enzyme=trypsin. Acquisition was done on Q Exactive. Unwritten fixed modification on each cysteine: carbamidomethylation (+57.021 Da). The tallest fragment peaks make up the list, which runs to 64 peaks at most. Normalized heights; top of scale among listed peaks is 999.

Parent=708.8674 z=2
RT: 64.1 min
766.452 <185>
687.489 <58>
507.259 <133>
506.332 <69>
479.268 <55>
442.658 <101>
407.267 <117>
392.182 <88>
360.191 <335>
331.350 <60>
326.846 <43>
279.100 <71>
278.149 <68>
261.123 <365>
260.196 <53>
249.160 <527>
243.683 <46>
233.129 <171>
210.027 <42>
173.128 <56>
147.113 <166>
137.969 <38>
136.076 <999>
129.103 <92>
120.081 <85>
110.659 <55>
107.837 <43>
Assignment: IYDMGAPYVFIK [near certain, 99%]
Modified residues: none | Formula: C69H101N13O17S | Precursor error: +3.1 ppm | Source protein: pyridoxal kinase (HMPREF9195_00543, A0AA87THB8) | Protein positions: 165-176
Fragment assignments: y_1 (147.113) | y_2 (260.196) | y_3 (407.267) | y_4 (506.332) | y_6 (766.452) | b_3 (392.182) | y_1-H2O (129.103) | a_2 (249.160) | internal PY-CO (233.129) | internal PY (261.123) | internal YD (279.100) | internal PYV (360.191) | internal PYVF (507.259) | F immonium (120.081) | Y immonium (136.076)